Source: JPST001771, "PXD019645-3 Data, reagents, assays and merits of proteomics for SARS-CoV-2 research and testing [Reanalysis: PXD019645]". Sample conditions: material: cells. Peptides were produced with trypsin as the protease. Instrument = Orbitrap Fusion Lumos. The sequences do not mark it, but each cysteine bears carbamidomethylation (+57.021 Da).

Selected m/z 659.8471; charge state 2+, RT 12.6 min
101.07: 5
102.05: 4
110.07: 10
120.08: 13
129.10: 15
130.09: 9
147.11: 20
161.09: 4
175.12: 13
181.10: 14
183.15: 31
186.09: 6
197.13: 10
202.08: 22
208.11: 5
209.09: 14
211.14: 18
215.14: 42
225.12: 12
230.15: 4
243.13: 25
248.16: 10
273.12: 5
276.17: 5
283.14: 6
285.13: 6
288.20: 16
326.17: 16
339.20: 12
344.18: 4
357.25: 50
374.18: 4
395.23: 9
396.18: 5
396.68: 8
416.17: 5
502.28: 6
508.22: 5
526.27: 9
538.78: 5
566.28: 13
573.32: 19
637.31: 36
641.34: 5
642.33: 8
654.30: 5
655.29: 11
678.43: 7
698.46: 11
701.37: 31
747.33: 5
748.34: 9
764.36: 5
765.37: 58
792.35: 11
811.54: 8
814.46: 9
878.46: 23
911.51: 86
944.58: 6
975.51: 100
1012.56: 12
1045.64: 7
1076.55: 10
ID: ELTPLQAMM[Oxidation]LR - 65%; or ELTPLQAM[Oxidation]MLR - 35%
Peak identities (best match): {"imm. Q": 101.07, "a1": 102.05, "y1": 175.12, "a2": 215.14, "b2-H2O": 225.12, "b2": 243.13, "y2": 288.20, "b3-H2O": 326.17, "internal PLQ": 339.20, "b3": 344.18, "y4-CH4SO": 502.28, "y9++": 538.78, "y4": 566.28, "y5-CH4SO": 573.32, "y5": 637.31, "y6-CH4SO": 701.37, "y6-NH3": 748.34, "y6": 765.37, "y7-CH4SO": 814.46, "y7": 878.46, "y8-CH4SO": 911.51, "y8": 975.51, "y9-CH4SO": 1012.56, "y9": 1076.55}